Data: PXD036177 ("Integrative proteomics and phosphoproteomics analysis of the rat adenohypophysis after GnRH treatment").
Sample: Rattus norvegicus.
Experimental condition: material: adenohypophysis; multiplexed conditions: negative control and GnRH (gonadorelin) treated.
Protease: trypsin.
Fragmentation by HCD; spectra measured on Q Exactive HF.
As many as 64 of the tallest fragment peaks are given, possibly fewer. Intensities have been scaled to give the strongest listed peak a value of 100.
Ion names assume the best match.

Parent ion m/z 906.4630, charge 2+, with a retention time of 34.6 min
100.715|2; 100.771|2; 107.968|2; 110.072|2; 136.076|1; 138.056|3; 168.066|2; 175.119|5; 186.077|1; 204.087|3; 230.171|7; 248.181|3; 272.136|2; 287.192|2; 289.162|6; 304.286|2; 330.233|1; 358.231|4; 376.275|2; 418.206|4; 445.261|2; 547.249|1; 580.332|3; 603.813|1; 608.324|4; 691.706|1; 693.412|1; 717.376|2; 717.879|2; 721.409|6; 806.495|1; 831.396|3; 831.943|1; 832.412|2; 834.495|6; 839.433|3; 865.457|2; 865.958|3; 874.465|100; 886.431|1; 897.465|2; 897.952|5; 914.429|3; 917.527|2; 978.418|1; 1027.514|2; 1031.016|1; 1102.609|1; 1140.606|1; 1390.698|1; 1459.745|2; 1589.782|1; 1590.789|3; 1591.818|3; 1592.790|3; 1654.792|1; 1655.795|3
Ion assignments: Y immonium 136.076, y1 175.119, whole tag 230.171, y2-NH3 272.136, b1 287.192, y2 289.162, a2 330.233, b2 358.231, y3 418.206, b3 445.261, y4 547.249, a4 580.332, b4 608.324, a5 693.412, b5 721.409, a6 806.495, y7 831.396, b6 834.495, parent-CH4SO^2 874.465, parent-H2O^2 897.465, parent-NH3^2 897.952, y8-CH4SO 914.429, b7-CH4SO 917.527, y9-CH4SO 1027.514, b9-CH4SO 1102.609, y10-CH4SO 1140.606, y12-CH4SO 1390.698
Best match: [TMT6plex]-GASYLLM[Oxidation]GQVEENR (prob. 0.99)
Calculated monoisotopic mass: 1810.9086 Da; Precursor error: +1.5 ppm; Share of listed intensity explained: 74%; Cleavages seen: 11 of 13; Protein match: Procollagen C-endopeptidase enhancer 1 (Pcolce, O08628); Species: Rattus norvegicus